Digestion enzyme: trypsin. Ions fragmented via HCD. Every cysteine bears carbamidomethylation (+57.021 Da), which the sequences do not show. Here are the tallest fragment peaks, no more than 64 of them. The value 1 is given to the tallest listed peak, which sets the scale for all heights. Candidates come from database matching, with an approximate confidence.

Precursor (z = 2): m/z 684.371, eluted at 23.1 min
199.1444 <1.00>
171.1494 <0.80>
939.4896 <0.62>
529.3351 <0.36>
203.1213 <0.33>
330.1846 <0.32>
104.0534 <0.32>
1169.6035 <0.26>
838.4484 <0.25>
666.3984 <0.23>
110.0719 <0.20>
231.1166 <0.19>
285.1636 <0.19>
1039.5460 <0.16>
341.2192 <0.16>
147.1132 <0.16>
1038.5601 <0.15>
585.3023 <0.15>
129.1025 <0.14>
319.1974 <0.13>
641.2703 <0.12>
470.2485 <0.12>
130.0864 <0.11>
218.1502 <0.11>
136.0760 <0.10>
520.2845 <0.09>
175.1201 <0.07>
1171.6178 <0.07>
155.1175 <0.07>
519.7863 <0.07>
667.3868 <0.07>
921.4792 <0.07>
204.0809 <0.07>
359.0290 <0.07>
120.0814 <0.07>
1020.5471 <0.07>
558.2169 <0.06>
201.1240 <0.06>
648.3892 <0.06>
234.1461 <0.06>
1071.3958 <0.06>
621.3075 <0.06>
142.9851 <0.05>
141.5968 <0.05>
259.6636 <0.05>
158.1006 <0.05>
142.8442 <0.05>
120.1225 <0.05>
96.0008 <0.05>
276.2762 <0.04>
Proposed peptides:
1) VVMVTGDHPITAK	almost certain, 99%
Formula: C60H102N16O18S
Share of listed intensity explained: 78%
Cleavages seen: 9 of 12
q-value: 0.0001
Marked peaks: 147.1132 is y1 | 218.1502 is y2 | 319.1974 is y3 | 529.3351 is y5 | 666.3984 is y6 | 838.4484 is y8 | 939.4896 is y9 | 470.2485 is y9++ | 1038.5601 is y10 | 519.7863 is y10++ | 1169.6035 is y11 | 585.3023 is y11++ | 199.1444 is b2 | 330.1846 is b3 | 129.1025 is y1-H2O | 130.0864 is y1-NH3 | 201.1240 is y2-NH3 | 648.3892 is y6-H2O | 921.4792 is y9-H2O | 1020.5471 is y10-H2O | 171.1494 is a2 | 203.1213 is internal VM-CO | 231.1166 is internal VM | 104.0534 is immonium M | 110.0719 is immonium H | 520.2845 is y10++ isotope